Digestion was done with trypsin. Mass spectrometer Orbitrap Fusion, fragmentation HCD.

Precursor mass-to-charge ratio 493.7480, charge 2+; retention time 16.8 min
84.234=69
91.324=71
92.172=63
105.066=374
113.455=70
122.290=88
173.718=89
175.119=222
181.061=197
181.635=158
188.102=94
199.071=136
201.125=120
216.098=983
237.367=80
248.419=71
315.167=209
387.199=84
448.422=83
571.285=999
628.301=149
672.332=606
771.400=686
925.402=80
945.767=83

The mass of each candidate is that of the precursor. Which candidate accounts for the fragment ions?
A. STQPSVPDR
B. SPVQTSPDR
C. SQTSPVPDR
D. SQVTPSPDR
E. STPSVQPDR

Pick D, SQVTPSPDR.

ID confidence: 99%
Interpreted peaks: 175.119 (y1), 188.102 (a2), 199.071 (b2-17), 201.125 (internal VT), 216.098 (b2), 315.167 (b3), 387.199 (y3), 571.285 (y5), 672.332 (y6), 771.400 (y7)